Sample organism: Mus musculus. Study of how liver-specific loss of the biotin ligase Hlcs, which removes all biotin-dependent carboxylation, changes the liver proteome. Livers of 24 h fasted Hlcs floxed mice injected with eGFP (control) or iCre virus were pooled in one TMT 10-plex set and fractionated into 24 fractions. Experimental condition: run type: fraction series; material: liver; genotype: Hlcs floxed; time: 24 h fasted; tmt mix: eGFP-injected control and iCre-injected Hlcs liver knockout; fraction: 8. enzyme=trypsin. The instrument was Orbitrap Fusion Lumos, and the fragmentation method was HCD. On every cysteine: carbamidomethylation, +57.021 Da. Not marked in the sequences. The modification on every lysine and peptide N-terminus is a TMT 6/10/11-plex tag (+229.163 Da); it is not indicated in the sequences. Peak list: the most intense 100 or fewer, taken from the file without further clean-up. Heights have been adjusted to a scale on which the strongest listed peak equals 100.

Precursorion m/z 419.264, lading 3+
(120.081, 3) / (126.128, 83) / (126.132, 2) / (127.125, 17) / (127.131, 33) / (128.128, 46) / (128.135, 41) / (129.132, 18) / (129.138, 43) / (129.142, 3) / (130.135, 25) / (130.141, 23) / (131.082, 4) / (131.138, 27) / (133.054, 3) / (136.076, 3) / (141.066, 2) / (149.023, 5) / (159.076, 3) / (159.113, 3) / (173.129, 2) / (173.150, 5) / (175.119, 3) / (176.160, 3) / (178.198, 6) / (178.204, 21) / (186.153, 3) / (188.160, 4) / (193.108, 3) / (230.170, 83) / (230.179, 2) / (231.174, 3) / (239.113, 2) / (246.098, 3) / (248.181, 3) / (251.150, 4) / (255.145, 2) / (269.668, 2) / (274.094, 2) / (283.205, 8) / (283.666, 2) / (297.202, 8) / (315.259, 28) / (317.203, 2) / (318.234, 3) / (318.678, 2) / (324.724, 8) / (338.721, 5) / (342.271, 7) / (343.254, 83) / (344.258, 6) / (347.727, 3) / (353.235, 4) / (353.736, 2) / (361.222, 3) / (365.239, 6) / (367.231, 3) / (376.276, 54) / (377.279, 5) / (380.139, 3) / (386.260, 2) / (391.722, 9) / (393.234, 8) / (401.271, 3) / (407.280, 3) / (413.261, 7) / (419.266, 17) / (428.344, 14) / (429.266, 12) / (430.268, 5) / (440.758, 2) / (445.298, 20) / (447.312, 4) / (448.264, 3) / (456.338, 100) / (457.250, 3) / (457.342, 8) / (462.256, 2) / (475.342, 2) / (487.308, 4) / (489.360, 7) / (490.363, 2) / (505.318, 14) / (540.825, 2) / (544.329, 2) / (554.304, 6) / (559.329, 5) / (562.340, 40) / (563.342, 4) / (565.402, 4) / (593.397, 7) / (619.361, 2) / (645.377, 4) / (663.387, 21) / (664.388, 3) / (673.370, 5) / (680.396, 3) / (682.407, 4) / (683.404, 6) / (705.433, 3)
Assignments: y1 +K at 376.276, y2 +E at 505.318, y3 +G at 562.340, y4 +T at 663.387, b1 +I at 343.254, b2 +I at 456.338, b3 +H at 593.397, b3++ at 297.202, b4++ +T at 347.727, b6++ +GE at 440.758, y2-H2O at 487.308, y3-H2O at 544.329, y4-H2O at 645.377, y5-H2O++ at 391.722, y6-H2O++ at 448.264, b4-H2O++ at 338.721, b5-H2O++ at 367.231, a1 at 315.259, a2 at 428.344, a3 at 565.402, prec-H2O+++ at 413.261, prec+++ at 419.266, int(TG-CO) at 131.082, int(TG-H2O) at 141.066, int(TG) at 159.076, int(HT) at 239.113, int(IH) at 251.150, whole tag at 230.170, reporter at 126.128, reporter at 126.132, reporter at 127.125, reporter at 127.131, reporter at 128.128, reporter at 128.135, reporter at 129.132, reporter at 129.138, reporter at 129.142, reporter at 130.135, reporter at 130.141, reporter at 131.138, whole tag isotope at 231.174, b1 isotope at 344.258, y1 isotope at 377.279, b2 isotope at 457.342, y3 isotope at 563.342, y4 isotope at 664.388
Proposed sequence: IIHTGEK 30% / LIHTGEK 30% / LLHTGEK 30%
The I/L forms fit the peaks equally well.
Observed mass: 1254.770 Da